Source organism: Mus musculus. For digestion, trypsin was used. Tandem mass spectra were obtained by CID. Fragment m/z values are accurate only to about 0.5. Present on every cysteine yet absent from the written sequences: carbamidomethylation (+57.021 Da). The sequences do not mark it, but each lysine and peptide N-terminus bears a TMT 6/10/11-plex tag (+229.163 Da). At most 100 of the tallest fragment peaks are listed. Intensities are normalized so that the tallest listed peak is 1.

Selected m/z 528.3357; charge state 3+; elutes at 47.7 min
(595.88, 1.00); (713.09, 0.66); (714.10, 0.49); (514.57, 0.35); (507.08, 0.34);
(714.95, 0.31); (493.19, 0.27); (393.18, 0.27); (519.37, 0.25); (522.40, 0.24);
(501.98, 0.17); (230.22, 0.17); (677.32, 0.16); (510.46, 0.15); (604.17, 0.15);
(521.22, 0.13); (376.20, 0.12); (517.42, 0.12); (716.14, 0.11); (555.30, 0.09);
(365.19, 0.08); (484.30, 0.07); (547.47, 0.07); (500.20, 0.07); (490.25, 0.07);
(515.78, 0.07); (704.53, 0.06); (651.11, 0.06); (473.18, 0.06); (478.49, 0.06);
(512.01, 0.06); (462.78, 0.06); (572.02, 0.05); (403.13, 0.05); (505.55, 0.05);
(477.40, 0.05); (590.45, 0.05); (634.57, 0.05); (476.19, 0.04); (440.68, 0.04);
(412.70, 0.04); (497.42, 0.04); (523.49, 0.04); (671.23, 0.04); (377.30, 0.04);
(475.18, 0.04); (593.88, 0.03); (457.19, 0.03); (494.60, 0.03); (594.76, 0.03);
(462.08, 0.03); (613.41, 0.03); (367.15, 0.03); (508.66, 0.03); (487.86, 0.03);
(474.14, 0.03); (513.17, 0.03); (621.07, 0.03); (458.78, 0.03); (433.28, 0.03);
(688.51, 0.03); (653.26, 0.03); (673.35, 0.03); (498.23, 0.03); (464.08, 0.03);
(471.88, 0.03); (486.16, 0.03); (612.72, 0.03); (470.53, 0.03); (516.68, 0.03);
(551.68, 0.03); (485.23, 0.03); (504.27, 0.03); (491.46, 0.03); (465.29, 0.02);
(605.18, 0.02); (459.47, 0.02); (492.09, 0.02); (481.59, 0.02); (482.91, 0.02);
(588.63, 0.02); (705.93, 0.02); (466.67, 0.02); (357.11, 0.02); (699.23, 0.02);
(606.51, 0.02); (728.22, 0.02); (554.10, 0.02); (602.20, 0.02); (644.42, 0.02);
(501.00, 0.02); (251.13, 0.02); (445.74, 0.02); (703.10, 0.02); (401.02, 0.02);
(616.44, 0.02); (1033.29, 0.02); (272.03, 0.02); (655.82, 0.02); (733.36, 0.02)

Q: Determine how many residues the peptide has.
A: Length: 7 residues.

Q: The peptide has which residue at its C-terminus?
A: K (lysine).

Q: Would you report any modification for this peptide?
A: None to report.

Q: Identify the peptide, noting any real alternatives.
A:
- YPNVFKK: 98%

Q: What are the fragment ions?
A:
365.19: a1
376.20: y1
377.30: y1 13C
393.18: b1
522.40: prec-H2O+++
595.88: y6++
604.17: b3 or b6++

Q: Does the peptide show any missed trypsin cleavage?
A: 1: after K6.

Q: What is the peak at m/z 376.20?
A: m/z 376.20: y1, the last residue (K), charge 1+.

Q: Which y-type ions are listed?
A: y1 and y6.